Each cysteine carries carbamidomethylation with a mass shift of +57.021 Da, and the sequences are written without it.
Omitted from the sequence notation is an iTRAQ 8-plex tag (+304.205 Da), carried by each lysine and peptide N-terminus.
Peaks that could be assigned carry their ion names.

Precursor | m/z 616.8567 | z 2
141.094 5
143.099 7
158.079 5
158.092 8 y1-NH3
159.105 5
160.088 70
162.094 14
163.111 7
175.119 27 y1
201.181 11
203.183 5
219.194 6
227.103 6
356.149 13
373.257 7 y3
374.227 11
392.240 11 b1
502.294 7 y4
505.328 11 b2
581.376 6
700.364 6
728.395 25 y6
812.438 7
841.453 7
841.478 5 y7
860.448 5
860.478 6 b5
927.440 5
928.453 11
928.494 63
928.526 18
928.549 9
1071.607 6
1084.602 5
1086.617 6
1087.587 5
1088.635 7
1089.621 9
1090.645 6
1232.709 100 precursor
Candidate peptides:
  SLPEEVVR: very strong, 99%
PTMs: only the fixed ones | Monoisotopic mass: 1231.7079 Da | Explained intensity: 37% | Backbone bonds with an ion: 5 of 7 | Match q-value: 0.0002 | Protein match: E3 ubiquitin-protein ligase BRE1B (Rnf40, Q3U319) | Position in protein: 376-383 | Organism: Mus musculus | Stretches of unproven order: P3-E4

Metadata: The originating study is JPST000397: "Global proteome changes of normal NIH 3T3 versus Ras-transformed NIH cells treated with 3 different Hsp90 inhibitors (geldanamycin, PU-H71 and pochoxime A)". Sample species: Mus musculus. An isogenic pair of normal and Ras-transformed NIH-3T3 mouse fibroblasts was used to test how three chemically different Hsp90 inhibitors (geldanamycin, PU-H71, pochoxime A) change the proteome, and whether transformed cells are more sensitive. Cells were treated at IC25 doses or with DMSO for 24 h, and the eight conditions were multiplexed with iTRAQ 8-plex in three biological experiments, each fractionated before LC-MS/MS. Conditions of this sample: material: cultured fibroblast cells; time: 24 h treatment; medium: DMEM with 10% fetal bovine serum; mixed in run: normal NIH-3T3 and Ras-transformed NIH-3T3 cells treated with vehicle (DMSO), geldanamycin, PU-H71 or pochoxime A. Protein cleavage by trypsin. MS instrument: TripleTOF 5600.